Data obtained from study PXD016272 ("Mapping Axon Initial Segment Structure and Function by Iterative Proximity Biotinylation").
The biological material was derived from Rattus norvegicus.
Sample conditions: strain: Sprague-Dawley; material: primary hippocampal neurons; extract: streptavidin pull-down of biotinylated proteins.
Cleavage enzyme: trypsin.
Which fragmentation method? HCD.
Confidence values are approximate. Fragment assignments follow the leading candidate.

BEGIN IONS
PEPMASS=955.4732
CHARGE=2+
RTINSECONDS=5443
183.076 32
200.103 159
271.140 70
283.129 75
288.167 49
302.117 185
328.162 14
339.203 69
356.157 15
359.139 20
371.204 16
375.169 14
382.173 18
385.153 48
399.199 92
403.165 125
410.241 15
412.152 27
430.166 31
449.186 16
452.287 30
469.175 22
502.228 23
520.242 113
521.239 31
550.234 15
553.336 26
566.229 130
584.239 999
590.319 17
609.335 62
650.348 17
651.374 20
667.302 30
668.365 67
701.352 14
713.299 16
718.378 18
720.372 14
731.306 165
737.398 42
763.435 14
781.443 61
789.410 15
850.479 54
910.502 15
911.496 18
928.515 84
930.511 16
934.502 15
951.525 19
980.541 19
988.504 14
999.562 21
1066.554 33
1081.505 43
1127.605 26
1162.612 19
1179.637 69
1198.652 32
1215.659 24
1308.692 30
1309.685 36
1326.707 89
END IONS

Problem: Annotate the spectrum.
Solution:
ion	m/z
y_2	283.129
y_3	430.166
y_5	584.239
y_6	731.306
b_2	200.103
b_3	271.140
b_4	399.199
b_6	609.335
b_7	737.398
b_8	850.479
b_9	951.525
b_10	1066.554
b_11	1179.637
b_12	1326.707
y_3-H2O	412.152
y_4-H2O	469.175
y_5-CH4SO	520.242
y_5-H2O	566.229
y_6-H2O	713.299
b_2-NH3	183.076
b_4-NH3	382.173
b_7-NH3	720.372
b_9-NH3	934.502
b_11-NH3	1162.612
b_12-H2O	1308.692
b_12-NH3	1309.685
a_4	371.204
int PGM[Oxidation]	302.117
int QAQ	328.162
int QPI	339.203
int PGM[Oxidation]T	403.165
int AQPI	410.241
int FPGM[Oxidation]	449.186
int PIQL	452.287
int PIQLT	553.336
int PIQLTD	668.365

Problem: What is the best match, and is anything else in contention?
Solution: AQAQPIQLTDLFPGM[Oxidation]TY (99%)

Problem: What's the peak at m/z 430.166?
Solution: m/z 430.166: y_3, the last 3 residues (MTY), charge 1+.

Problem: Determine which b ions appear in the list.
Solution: b2, b3, b4, b6, b7, b8, b9, b10, b11 and b12.